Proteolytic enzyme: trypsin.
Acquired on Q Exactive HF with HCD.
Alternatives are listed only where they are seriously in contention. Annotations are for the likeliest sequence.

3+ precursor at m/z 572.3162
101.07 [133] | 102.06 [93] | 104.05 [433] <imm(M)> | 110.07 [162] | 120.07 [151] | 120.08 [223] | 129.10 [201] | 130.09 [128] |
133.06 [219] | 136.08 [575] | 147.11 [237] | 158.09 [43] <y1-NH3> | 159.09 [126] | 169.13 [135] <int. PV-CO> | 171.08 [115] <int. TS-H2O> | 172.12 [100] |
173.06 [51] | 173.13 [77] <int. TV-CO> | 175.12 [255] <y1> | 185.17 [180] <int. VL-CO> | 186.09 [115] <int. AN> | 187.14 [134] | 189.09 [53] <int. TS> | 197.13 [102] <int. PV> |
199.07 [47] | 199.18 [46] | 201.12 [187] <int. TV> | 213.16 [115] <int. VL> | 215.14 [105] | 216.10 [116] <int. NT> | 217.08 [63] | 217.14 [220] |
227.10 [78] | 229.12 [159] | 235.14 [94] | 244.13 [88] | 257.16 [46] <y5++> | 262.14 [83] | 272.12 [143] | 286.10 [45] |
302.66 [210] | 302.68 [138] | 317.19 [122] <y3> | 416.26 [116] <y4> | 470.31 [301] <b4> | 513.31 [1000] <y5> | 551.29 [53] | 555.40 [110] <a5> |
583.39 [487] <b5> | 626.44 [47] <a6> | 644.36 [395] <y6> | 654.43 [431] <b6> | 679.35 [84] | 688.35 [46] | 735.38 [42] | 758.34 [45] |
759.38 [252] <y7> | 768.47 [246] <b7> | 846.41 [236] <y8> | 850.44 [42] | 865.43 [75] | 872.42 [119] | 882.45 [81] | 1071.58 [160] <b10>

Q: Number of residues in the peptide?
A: Peptide length = 16 residues.

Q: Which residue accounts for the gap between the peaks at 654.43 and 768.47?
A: Peak-to-peak difference 114.04; matches asparagine (N), residue mass 114.04.

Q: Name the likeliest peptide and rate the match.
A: RTVLIANTSDMPVAAR (firm)

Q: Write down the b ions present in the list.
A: b4, b5, b6, b7 and b10.